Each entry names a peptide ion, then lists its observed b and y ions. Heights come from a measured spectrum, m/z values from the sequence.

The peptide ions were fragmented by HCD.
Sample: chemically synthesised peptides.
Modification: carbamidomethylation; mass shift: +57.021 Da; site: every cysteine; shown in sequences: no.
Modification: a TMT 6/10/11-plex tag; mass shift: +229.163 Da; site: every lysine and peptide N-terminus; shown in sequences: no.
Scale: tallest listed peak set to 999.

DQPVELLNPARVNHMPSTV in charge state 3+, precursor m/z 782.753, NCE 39
[110.07,649] Imm-H
[118.09,40] y1+
[219.13,310] y2+
[306.17,100] y3+
[345.20,559] b1+
[403.22,290] y4+
[473.26,829] b2+
[534.26,50] y5+
[570.31,120] b3+
[669.38,260] b4+
[731.91,180] b11++
[781.45,60] b12++
[798.42,709] b5+
[838.47,999] b13++
[907.00,549] b14++
[911.50,310] b6+
[972.52,60] b15++
[1024.59,150] b7+
[1138.63,170] b8+
[1208.62,80] y11+
[1322.66,50] y12+

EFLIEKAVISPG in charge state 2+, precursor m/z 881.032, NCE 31
[173.09,100] y2+
[260.12,80] y3+
[359.21,60] b1+
[506.28,50] b2+
[609.88,70] b6++
[619.37,70] b3+
[645.40,320] b7++
[694.93,749] b8++
[732.45,60] b4+
[751.47,999] b9++
[794.99,979] b10++
[843.52,20] b11++
[861.49,60] b5+
[900.57,30] y7+
[1029.61,40] y8+
[1255.78,30] y10+
[1289.79,20] b7+
[1388.86,30] b8+
[1501.94,30] b9+

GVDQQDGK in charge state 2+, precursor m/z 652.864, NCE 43
[287.19,450] b1+
[376.28,160] y1+
[386.26,190] b2+
[433.30,569] y2+
[501.29,999] b3+
[548.32,130] y3+
[629.35,130] b4+
[757.40,90] b5+
[804.44,100] y5+
[872.43,210] b6+

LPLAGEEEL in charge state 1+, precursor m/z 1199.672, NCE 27
[343.25,599] b1+
[440.31,40] b2+
[553.39,210] b3+
[624.43,380] b4+
[647.29,40] y6+
[681.45,90] b5+
[810.49,230] b6+
[857.43,999] y8+
[939.53,220] b7+
[1068.58,320] b8+

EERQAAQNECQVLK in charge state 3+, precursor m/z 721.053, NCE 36
[245.18,10] y2++
[322.68,120] b3++
[359.21,110] b1+
[376.28,779] y1+
[386.71,70] b4++
[422.23,60] b5++
[438.76,20] y5++
[457.75,90] b6++
[488.26,100] b2+
[489.36,999] y2+
[521.78,210] b7++
[578.80,250] b8++
[588.43,539] y3+
[643.32,410] b9++
[716.49,260] y4+
[723.34,280] b10++
[772.42,20] b4+
[787.36,639] b11++
[836.90,320] b12++
[843.45,50] b5+
[876.52,330] y5+
[893.44,170] b13++
[901.97,150] y13++
[914.49,90] b6+
[1005.56,110] y6+
[1042.55,90] b7+
[1119.60,90] y7+
[1156.59,70] b8+
[1247.66,30] y8+
[1285.63,90] b9+
[1318.70,30] y9+
[1389.74,20] y10+
[1445.66,30] b10+
[1517.79,20] y11+
[1573.72,40] b11+
[1672.79,30] b12+
[1785.88,20] b13+

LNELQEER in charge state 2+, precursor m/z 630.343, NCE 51
[175.12,999] y1+
[304.16,440] y2+
[343.25,440] b1+
[433.20,50] y3+
[457.30,649] b2+
[561.26,30] y4+
[586.34,739] b3+
[674.35,60] y5+
[699.42,110] b4+
[803.39,10] y6+
[827.48,20] b5+
[917.43,20] y7+

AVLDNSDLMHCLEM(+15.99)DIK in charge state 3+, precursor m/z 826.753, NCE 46
[301.21,619] b1+
[376.28,639] y1+
[400.28,619] b2+
[489.36,579] y2+
[513.36,400] b3+
[604.39,120] y3+
[628.39,689] b4+
[742.43,170] b5+
[829.46,80] b6+
[944.49,999] b7+
[1057.57,240] b8+
[1188.61,80] b9+

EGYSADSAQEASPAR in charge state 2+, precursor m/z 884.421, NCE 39
[175.12,599] y1+
[246.16,20] y2+
[343.21,370] y3+
[359.21,749] b1+
[416.23,400] b2+
[430.24,200] y4+
[501.28,659] y5+
[579.30,360] b3+
[630.32,110] y6+
[666.33,270] b4+
[737.37,170] b5+
[758.38,70] y7+
[829.42,90] y8+
[852.39,769] b6+
[916.45,999] y9+
[939.43,210] b7+
[1010.46,190] b8+
[1031.48,110] y10+
[1102.51,100] y11+
[1138.52,130] b9+
[1189.54,170] y12+
[1267.56,140] b10+
[1338.60,80] b11+
[1352.61,60] y13+
[1409.63,200] y14+
[1425.63,70] b12+
[1593.72,30] b14+

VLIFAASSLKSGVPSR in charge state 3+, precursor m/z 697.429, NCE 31
[175.12,220] y1+
[329.24,500] b1+
[359.20,309] y3+
[442.32,338] b2+
[458.27,29] y4+
[480.30,59] y7++
[515.29,73] y5+
[536.84,88] y8++
[555.41,323] b3+
[580.35,118] y9++
[602.33,132] y6+
[623.87,132] y10++
[659.39,132] y11++
[694.91,220] y12++
[702.48,162] b4+
[744.98,250] b10++
[768.44,632] y13++
[773.51,132] b5+
[788.50,147] b11++
[817.01,235] b12++
[824.98,485] y14++
[844.55,103] b6+
[866.54,881] b13++
[881.52,999] y15++
[931.58,397] b7+
[958.58,250] b15++
[959.58,250] y7+
[1018.61,29] b8+
[1072.67,29] y8+
[1159.70,59] y9+
[1246.73,73] y10+
[1317.77,44] y11+
[1388.81,29] y12+
[1535.87,44] y13+

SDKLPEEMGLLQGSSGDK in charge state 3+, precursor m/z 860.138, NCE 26
[376.28,320] y1+
[432.23,100] b2+
[451.79,120] b4++
[454.24,60] y7++
[491.30,60] y2+
[510.78,110] y8++
[548.32,110] y3+
[564.84,110] b6++
[629.36,180] b7++
[635.36,170] y4+
[694.88,210] b8++
[722.39,170] y5+
[723.39,310] b9++
[779.41,729] y6+
[779.93,859] b10++
[836.47,999] b11++
[900.50,769] b12++
[907.47,400] y7+
[929.01,210] b13++
[972.53,200] b14++
[1016.05,80] b15++
[1020.55,200] y8+
[1102.07,220] b17++
[1190.66,80] y10+

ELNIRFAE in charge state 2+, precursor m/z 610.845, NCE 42
[148.06,150] y1+
[219.10,120] y2+
[318.18,10] y5++
[359.21,460] b1+
[366.17,30] y3+
[428.27,270] b5++
[472.30,390] b2+
[501.80,40] b6++
[522.27,90] y4+
[537.32,50] b7++
[586.34,999] b3+
[635.35,70] y5+
[699.42,240] b4+
[749.39,70] y6+
[862.48,240] y7+

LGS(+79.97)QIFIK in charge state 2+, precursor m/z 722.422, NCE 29
[343.25,440] b1+
[376.28,999] y1+
[400.28,210] b2+
[489.36,380] y2+
[567.27,70] b3+
[636.43,669] y3+
[695.33,50] b4+
[749.51,250] y4+
[808.42,230] b5+
[877.57,440] y5+
[955.49,90] b6+
[1068.57,170] b7+

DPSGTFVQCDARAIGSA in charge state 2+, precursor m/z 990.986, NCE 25
[345.20,999] b1+
[529.28,25] b3+
[586.30,25] b4+
[645.37,632] y7+
[687.35,38] b5+
[760.39,25] y8+
[782.37,101] b12++
[817.89,38] b13++
[818.89,114] y16++
[834.42,25] b6+
[874.44,164] b14++
[902.95,38] b15++
[920.43,25] y9+
[933.49,76] b7+
[946.46,114] b16++
[1048.48,51] y10+
[1061.55,38] b8+
[1147.55,25] y11+
[1294.62,25] y12+
[1336.60,291] b10+
[1395.67,13] y13+
[1636.77,291] y16+

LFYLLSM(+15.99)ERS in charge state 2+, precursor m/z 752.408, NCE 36
[262.15,300] y2+
[343.25,999] b1+
[391.19,140] y3+
[490.32,490] b2+
[653.39,609] b3+
[699.89,100] b9++
[766.47,809] b4+
[879.55,390] b5+
[966.59,180] b6+
[1014.49,70] y8+
[1161.56,60] y9+